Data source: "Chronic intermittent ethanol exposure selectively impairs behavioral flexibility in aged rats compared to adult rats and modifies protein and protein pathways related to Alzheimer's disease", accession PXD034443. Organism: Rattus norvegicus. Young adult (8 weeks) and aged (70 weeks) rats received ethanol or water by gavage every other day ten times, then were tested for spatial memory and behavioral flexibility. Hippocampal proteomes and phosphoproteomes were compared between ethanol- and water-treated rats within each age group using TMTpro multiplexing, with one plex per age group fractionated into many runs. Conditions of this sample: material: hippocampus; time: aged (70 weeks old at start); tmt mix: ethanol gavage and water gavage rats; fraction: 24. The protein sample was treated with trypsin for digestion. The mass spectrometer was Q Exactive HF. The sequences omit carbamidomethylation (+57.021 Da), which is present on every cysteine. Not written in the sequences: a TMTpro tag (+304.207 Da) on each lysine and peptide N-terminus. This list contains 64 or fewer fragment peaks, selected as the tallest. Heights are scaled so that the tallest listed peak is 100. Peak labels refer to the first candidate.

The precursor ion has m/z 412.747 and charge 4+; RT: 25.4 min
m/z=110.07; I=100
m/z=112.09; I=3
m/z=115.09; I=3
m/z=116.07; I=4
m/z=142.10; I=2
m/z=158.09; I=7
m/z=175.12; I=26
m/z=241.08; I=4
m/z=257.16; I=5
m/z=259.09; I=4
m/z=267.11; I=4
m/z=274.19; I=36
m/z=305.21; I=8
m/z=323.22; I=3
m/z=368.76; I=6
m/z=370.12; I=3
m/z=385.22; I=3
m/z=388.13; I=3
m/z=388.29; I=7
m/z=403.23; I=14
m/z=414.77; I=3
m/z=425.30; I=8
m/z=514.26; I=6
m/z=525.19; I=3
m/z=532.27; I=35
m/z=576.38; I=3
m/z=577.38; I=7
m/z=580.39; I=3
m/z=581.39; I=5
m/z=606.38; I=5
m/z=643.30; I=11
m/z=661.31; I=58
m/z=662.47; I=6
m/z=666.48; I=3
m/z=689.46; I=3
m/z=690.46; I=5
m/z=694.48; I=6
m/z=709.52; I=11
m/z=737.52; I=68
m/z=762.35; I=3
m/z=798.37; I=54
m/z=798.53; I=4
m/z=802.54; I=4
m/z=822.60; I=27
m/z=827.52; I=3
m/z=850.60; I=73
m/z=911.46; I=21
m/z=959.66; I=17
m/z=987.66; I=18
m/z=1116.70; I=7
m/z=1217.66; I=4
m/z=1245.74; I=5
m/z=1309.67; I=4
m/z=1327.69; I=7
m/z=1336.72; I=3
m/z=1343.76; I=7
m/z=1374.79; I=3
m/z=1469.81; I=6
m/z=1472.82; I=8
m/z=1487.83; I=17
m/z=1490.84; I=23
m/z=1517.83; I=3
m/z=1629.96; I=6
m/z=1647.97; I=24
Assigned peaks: y1 +R (175.12) | y2 +V (274.19) | y3 +E (403.23) | y4 +E (532.27) | y5 +E (661.31) | y6 +H (798.37) | y7 +I (911.46) | b1 +K (737.52) | b2 +I (850.60) | b3 +H (987.66) | b4 +E (1116.70) | b5 +E (1245.74) | b6 +E (1374.79) | y1-NH3 (158.09) | y2-NH3 (257.16) | y3-H2O (385.22) | y4-H2O (514.26) | y5-H2O (643.30) | a1 (709.52) | a2 (822.60) | a3 (959.66) | precursor (1647.97) | int(EE-H2O) (241.08) | int(EE) (259.09) | int(HE) (267.11) | int(EEE-H2O) (370.12) | int(EEE) (388.13) | int(HEEE) (525.19) | Imm-H (110.07) | Imm-R-NH3 (112.09) | whole tag (305.21)
Leading candidate: KIHEEEVR - secure, 99%
Modified residues: only the fixed ones; Elemental formula: C60[13C]14H124N16[15N]4O21; Calculated mass: 1646.9601 Da; Bond coverage: 7 of 7; Precursor neutral mass: 1646.959 Da; Order not shown by the fragments: none